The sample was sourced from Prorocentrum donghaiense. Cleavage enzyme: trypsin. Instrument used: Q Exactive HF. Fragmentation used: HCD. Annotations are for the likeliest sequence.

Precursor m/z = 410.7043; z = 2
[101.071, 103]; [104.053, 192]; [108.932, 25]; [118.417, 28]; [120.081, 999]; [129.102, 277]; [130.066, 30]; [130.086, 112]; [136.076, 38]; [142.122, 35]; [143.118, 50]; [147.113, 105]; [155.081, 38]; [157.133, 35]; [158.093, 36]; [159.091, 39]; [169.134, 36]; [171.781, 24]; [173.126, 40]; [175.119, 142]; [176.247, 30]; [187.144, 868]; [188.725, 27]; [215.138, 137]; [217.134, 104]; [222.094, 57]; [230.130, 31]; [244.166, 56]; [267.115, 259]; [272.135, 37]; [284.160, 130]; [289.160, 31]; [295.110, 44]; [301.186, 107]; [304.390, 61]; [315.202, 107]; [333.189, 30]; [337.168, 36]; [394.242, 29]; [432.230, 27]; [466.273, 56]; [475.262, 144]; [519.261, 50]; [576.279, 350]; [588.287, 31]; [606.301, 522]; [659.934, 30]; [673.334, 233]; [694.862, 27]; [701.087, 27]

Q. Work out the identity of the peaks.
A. y1+ 147.113, y2+ 244.166, y3+ 301.186, y4+ 432.230, y5+ 519.261, y6+ 576.279, y7+ 673.334, y7++ 337.168, y1-H2O+ 129.102, y1-NH3+ 130.086, y3-NH3+ 284.160, a2+ 217.134, int PG 155.081, imm. M 104.053, imm. F 120.081

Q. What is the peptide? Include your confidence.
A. {"FPGSMGPK": "99%"}

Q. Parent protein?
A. Aspartate/glutamate/uridylate kinase domain-containing protein (PCOR1329_LOCUS1348, A0ABN9PAV3, Prorocentrum cordatum), residues 309 to 316.

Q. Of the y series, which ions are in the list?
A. y1, y2, y3, y4, y5, y6 and y7.

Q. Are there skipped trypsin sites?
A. No missed cleavages.